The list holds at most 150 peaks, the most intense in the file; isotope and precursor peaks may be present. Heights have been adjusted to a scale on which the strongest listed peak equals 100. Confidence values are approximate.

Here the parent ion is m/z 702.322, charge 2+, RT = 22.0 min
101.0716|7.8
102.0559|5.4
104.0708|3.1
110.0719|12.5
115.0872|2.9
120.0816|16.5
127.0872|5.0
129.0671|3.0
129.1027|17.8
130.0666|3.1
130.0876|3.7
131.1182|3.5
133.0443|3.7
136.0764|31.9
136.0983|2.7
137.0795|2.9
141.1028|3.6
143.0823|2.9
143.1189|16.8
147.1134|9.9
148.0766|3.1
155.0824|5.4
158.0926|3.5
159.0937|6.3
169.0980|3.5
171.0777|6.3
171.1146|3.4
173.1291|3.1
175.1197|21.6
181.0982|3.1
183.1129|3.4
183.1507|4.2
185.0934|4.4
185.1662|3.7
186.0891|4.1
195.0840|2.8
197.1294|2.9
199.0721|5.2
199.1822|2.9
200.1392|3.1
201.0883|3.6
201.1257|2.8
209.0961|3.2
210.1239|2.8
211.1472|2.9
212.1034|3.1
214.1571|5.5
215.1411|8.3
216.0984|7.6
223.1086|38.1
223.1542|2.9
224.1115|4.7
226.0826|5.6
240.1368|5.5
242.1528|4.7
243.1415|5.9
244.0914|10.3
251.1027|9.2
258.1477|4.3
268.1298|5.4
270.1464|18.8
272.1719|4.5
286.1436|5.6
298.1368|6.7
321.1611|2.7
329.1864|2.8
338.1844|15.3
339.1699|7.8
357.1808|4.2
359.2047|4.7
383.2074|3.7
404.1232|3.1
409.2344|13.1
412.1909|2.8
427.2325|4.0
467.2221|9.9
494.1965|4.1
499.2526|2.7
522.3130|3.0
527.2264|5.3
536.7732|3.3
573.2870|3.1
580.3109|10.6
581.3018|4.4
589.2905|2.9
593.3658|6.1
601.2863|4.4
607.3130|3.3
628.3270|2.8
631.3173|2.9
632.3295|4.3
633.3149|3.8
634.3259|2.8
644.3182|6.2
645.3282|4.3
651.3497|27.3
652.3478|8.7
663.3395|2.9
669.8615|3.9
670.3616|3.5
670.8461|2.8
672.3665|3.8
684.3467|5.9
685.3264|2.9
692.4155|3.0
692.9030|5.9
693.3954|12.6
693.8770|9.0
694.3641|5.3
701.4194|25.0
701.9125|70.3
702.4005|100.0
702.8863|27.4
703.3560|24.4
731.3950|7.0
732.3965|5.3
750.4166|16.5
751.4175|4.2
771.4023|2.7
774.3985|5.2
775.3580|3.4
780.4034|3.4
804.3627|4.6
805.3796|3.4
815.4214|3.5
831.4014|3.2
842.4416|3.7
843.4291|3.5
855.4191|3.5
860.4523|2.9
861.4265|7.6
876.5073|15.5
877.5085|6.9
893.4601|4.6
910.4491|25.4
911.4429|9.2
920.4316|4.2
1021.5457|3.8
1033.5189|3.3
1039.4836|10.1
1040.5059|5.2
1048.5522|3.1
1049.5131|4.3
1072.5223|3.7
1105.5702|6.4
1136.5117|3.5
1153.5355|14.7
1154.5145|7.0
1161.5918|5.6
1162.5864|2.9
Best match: SYNEC[+57.0215]VALEYR, almost certain, 99%
Mods: carbamidomethylation on C5
Chemical formula: C60H90N16O21S
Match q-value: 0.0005
Residues the ladder does not order: S1-Y2
Fragment matches: 102.0559 is Imm-E, 133.0443 is Imm-C(cam), 136.0764 is Imm-Y, 137.0795 is Imm-Y+i, 158.0926 is y1-NH3, 175.1197 is y1, 223.1086 is a2, 224.1115 is a2+i, 251.1027 is b2, 321.1611 is y2-NH3, 338.1844 is y2, 404.1232 is internal-NEC[+57.0215], 467.2221 is y3, 580.3109 is y4, 634.3259 is y5-NH3, 651.3497 is y5, 652.3478 is y5+i, 750.4166 is y6, 751.4175 is y6+i, 910.4491 is y7, 1039.4836 is y8, 1136.5117 is y9-NH3, 1153.5355 is y9

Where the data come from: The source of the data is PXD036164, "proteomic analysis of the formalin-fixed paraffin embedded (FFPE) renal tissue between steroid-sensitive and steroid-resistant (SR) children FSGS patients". Species of origin: Homo sapiens. Sample conditions: material: kidney biopsy, formalin-fixed paraffin-embedded; clinical group: focal segmental glomerulosclerosis (children). Proteolysis: trypsin. Note that the data were acquired on Q Exactive HF with HCD fragmentation.